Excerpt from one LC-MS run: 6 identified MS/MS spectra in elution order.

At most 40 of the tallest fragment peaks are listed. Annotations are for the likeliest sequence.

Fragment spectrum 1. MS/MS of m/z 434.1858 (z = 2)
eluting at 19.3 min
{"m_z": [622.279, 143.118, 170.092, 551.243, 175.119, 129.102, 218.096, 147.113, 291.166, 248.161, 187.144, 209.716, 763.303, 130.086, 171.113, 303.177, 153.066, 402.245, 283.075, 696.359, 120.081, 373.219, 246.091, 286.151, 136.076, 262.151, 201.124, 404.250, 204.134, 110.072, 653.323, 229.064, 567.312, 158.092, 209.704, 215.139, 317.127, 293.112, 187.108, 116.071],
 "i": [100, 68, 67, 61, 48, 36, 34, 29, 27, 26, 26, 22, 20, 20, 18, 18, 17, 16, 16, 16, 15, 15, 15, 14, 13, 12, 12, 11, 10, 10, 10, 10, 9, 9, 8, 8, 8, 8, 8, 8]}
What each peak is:
mz,ion
175.119,y1
303.177,y2
402.245,y3
551.243,y4
622.279,y5
246.091,b2
317.127,b3
158.092,y1-NH3
286.151,y2-NH3
229.064,b2-NH3
218.096,a2
Best match: NMAC[Methylthio]VQR
Assignment confidence: almost certain
Calculated monoisotopic mass: 866.3561 Da | Error: +1.1 ppm | Protein match: Transgelin-2 (TAGLN2, P37802) | Location: 121-127

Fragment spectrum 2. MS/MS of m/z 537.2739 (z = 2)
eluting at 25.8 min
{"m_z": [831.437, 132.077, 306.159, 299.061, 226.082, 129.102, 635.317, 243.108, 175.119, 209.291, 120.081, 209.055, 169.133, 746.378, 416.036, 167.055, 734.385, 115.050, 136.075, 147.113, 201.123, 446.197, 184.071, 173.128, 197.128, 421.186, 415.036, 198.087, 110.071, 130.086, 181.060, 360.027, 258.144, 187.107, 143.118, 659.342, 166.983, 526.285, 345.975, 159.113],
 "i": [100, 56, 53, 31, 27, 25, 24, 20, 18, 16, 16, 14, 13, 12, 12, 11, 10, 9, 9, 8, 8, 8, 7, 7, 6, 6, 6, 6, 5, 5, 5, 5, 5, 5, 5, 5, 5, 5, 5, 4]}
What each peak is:
mz,ion
175.119,y1
306.159,y2
421.186,y3
635.317,y5
734.385,y6
831.437,y7
243.108,b2
226.082,b2-NH3
169.133,int. PV-CO
173.128,int. VT-CO
197.128,int. PV
201.123,int. VT
526.285,int. PVTLD
Best match: NQPVTLDMR
Assignment confidence: almost certain
Calculated monoisotopic mass: 1072.5335 Da | Error: -0.3 ppm | Protein match: Nucleotidyltransferase MB21D2 (MB21D2, Q8IYB1) | Location: 131-139

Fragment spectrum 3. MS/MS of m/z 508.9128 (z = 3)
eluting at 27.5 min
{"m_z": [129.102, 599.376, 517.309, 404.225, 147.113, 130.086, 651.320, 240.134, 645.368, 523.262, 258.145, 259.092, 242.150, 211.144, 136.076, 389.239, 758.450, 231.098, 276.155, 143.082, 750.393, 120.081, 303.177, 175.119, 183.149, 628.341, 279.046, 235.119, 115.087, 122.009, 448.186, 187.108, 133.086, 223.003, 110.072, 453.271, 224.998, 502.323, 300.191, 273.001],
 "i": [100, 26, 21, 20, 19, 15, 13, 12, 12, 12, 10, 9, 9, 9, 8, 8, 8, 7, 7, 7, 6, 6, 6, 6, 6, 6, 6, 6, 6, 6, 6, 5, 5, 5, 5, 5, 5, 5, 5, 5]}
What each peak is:
mz,ion
147.113,y1
276.155,y2
389.239,y3
502.323,y4
599.376,y5
300.191,y5++
129.102,y1-H2O
130.086,y1-NH3
258.145,y2-H2O
453.271,int. PLLE
Best match: LKEC[Methylthio]C[Methylthio]EKPLLEK
Assignment confidence: highly likely
Calculated monoisotopic mass: 1523.7220 Da | Error: -3.6 ppm | Protein match: Albumin (ALB, P02768) | Location: 299-310

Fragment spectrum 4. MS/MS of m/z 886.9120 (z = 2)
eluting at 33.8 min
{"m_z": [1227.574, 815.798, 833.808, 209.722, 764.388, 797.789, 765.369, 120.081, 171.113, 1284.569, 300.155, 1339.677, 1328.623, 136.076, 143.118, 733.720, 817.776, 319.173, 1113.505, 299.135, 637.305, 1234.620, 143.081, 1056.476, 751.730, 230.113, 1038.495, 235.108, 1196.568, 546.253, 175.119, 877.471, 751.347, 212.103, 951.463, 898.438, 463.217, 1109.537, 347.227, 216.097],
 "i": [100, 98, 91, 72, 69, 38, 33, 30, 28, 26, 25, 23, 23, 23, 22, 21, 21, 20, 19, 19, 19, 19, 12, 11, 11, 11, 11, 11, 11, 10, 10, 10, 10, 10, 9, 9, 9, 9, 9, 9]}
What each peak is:
mz,ion
347.227,y3
898.438,y8
1227.574,y11
1328.623,y12
143.081,b2
230.113,b3
546.253,b6
1113.505,y10-NH3
212.103,b3-H2O
299.135,b4-H2O
300.155,int. TPT
Best match: AASSQTPTMC[Methylthio]TTTVTVK
Assignment confidence: highly likely
Calculated monoisotopic mass: 1771.8154 Da | Error: -3.4 ppm | Protein match: Desmocollin-1 (DSC1, Q08554) | Location: 445-461

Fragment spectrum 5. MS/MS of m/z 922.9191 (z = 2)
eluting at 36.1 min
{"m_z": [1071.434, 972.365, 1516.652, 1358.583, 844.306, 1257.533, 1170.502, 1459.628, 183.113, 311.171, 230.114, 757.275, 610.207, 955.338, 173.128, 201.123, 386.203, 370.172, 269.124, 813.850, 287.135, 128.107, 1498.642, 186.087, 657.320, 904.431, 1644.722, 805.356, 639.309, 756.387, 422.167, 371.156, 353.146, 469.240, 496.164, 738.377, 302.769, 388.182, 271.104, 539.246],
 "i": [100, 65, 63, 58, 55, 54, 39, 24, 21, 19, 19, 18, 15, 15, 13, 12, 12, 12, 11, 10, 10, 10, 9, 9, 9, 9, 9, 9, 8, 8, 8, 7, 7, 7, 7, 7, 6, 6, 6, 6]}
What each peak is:
mz,ion
496.164,y4
610.207,y5
757.275,y6
844.306,y7
972.365,y8
1071.434,y9
1170.502,y10
1257.533,y11
1358.583,y12
1459.628,y13
1516.652,y14
1644.722,y15
201.123,b2
386.203,b4
955.338,y8-NH3
1498.642,y14-H2O
813.850,y15-H2O++
183.113,b2-H2O
311.171,b3-H2O
469.240,b5-H2O
657.320,b7-H2O
756.387,b8-H2O
173.128,a2
186.087,int. QG
230.114,int. TQ
269.124,int. TQG-H2O
287.135,int. TQG
388.182,int. TQGT
Best match: VTQGTTSVVQSFNRGDC[Methylthio]
Assignment confidence: almost certain
Calculated monoisotopic mass: 1843.8193 Da | Error: +2.4 ppm

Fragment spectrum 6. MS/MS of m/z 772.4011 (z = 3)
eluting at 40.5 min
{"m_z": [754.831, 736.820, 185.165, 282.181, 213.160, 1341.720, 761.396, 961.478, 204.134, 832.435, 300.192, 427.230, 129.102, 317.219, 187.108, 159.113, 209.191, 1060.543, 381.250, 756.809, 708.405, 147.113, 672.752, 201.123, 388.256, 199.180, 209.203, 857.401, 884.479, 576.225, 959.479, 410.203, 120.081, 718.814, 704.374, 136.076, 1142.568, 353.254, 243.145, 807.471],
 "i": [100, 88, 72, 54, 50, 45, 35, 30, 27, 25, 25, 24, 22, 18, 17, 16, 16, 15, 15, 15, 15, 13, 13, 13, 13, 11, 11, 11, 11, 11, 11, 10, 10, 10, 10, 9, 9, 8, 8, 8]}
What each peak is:
mz,ion
147.113,y1
204.134,y2
317.219,y3
159.113,y3++
388.256,y4
704.374,y7
761.396,y8
832.435,y9
961.478,y10
1060.543,y11
1341.720,y14
884.479,y18++
213.160,b2
300.192,b3
1142.568,b11
129.102,y1-H2O
187.108,y2-NH3
282.181,b3-H2O
381.250,b4-H2O
185.165,a2
201.123,int. LS
243.145,int. NK
427.230,int. PSNK
Best match: VLSVC[Methylthio]PSNKPAIVEAGGMQALGK
Assignment confidence: almost certain
Calculated monoisotopic mass: 2314.1847 Da | Error: -1.4 ppm | Protein match: Junction plakoglobin (JUP, P14923) | Location: 337-359

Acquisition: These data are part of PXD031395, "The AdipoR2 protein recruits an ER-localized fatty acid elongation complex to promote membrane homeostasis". Organisms in this study: Caenorhabditis elegans and Homo sapiens. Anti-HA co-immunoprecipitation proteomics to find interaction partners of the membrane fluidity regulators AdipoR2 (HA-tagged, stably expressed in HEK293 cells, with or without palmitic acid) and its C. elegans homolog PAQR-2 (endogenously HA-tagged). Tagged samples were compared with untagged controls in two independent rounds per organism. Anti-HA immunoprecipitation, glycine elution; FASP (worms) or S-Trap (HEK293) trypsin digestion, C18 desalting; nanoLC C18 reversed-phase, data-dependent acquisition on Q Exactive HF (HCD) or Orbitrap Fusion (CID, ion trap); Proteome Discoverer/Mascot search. The sample: strain: HEK293; material: cells; genotype: HA::AdipoR2 stable expression; extract: anti-HA immunoprecipitate; method: Q Exactive HF, HCD. Digestion protease: trypsin. Precursor fragmentation: HCD.